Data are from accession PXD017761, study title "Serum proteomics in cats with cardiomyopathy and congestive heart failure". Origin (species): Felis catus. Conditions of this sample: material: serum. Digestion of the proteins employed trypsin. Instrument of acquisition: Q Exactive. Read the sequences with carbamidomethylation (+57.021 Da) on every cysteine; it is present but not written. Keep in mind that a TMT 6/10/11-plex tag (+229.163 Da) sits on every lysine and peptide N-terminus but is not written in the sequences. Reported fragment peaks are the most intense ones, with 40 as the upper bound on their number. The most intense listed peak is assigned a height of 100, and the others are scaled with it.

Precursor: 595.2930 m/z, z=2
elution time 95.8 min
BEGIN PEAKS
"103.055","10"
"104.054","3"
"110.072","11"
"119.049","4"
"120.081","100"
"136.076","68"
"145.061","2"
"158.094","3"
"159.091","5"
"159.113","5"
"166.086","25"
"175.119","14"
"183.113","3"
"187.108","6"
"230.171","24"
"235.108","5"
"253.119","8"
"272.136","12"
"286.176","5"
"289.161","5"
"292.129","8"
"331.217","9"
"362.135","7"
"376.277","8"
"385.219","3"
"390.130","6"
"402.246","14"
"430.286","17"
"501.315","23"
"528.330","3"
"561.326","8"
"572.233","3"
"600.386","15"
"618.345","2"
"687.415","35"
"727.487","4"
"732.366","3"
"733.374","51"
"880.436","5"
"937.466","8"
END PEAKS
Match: TVMGDFGSF (99%)
PTMs: only the fixed ones; Precursor error: +2.2 ppm; Intensity explained: 51%; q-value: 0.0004; Protein match: Albumin (ALB, P49064); Neutral mass: 1188.571 Da; Cleavage: one end was not made by the enzyme; Stretches of unproven order: none
Annotated peaks:
104.054 immonium M
120.081 immonium F
145.061 internal GS
166.086 y1
230.171 whole tag
235.108 y2-H2O
253.119 y2
292.129 y3-H2O
331.217 b1
430.286 b2
561.326 b3
572.233 y5
618.345 b4
733.374 b5
880.436 b6
937.466 b7